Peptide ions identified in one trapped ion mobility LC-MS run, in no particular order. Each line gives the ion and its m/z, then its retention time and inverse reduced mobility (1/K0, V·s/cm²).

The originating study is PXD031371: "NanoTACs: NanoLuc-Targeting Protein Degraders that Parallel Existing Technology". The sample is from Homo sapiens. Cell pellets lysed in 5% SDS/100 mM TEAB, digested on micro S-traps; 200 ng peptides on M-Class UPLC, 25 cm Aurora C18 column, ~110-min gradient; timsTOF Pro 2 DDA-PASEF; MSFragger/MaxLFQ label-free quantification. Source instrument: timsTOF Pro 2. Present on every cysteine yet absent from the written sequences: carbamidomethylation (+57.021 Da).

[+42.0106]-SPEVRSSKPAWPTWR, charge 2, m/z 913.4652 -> 1/K0 1.102, RT 65.7 min
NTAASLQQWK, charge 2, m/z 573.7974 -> 1/K0 0.859, RT 49.9 min
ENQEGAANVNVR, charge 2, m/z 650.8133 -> 1/K0 0.906, RT 35.9 min
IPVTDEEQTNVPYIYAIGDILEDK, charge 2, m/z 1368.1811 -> 1/K0 1.331, RT 111.2 min
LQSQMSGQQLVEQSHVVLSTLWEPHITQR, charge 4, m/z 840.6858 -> 1/K0 1.037, RT 101.0 min
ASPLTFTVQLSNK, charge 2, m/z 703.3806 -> 1/K0 0.967, RT 83.6 min
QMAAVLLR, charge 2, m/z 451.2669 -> 1/K0 0.804, RT 59.3 min
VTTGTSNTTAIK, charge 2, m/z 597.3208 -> 1/K0 0.865, RT 33.5 min
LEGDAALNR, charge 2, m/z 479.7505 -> 1/K0 0.802, RT 39.0 min
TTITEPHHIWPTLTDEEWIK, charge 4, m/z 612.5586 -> 1/K0 0.853, RT 92.0 min
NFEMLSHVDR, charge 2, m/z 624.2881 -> 1/K0 0.915, RT 58.1 min
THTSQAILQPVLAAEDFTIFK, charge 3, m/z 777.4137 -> 1/K0 0.906, RT 106.0 min
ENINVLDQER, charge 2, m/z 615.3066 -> 1/K0 0.894, RT 56.0 min
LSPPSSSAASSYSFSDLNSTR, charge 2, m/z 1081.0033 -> 1/K0 1.195, RT 77.7 min
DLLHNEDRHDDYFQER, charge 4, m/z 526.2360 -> 1/K0 0.774, RT 58.0 min
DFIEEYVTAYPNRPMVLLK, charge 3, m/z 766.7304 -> 1/K0 0.908, RT 102.5 min
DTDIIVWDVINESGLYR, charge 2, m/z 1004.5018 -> 1/K0 1.142, RT 112.9 min
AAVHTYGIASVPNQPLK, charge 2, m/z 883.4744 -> 1/K0 1.095, RT 63.9 min
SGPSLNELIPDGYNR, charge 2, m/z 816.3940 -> 1/K0 1.016, RT 88.6 min
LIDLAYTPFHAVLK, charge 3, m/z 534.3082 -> 1/K0 0.840, RT 96.1 min
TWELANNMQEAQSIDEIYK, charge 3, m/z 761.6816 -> 1/K0 0.956, RT 96.1 min
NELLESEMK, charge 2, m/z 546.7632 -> 1/K0 0.851, RT 53.7 min
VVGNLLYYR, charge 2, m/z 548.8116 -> 1/K0 0.871, RT 71.1 min
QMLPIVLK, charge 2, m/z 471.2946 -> 1/K0 0.884, RT 79.8 min
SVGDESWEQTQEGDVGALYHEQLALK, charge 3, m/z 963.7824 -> 1/K0 1.126, RT 91.7 min
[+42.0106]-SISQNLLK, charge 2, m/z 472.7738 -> 1/K0 0.823, RT 78.0 min
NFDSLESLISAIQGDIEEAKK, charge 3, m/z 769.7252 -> 1/K0 0.976, RT 114.5 min
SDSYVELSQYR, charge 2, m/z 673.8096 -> 1/K0 0.925, RT 64.0 min
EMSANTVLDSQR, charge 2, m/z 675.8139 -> 1/K0 0.940, RT 54.5 min
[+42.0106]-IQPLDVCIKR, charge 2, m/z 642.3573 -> 1/K0 0.934, RT 80.2 min
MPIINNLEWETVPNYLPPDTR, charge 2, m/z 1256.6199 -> 1/K0 1.270, RT 106.0 min
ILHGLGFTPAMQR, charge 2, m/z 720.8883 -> 1/K0 0.994, RT 70.3 min
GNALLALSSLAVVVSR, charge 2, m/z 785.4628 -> 1/K0 1.135, RT 109.5 min
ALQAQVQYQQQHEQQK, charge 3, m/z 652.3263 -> 1/K0 0.877, RT 38.8 min
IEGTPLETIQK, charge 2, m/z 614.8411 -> 1/K0 0.881, RT 59.3 min
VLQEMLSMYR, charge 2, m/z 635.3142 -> 1/K0 0.926, RT 84.3 min
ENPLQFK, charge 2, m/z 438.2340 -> 1/K0 0.778, RT 52.1 min
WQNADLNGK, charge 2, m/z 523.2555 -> 1/K0 0.840, RT 40.3 min
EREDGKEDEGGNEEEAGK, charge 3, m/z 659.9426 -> 1/K0 0.875, RT 11.1 min
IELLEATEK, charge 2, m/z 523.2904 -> 1/K0 0.839, RT 61.3 min
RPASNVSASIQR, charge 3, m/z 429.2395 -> 1/K0 0.755, RT 33.9 min
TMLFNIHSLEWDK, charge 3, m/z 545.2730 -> 1/K0 0.829, RT 94.8 min
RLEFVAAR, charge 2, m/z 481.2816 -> 1/K0 0.814, RT 43.7 min
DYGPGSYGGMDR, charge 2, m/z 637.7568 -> 1/K0 0.887, RT 54.2 min
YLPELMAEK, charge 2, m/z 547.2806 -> 1/K0 0.851, RT 69.5 min
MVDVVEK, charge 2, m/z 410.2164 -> 1/K0 0.794, RT 39.8 min
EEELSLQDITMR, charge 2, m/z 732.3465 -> 1/K0 0.974, RT 87.1 min
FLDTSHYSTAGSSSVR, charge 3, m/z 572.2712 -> 1/K0 0.789, RT 51.9 min
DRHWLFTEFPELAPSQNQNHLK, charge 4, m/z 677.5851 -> 1/K0 0.921, RT 91.5 min
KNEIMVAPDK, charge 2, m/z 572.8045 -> 1/K0 0.852, RT 37.9 min
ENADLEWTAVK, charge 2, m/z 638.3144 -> 1/K0 0.906, RT 67.8 min
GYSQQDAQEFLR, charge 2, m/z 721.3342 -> 1/K0 0.957, RT 64.1 min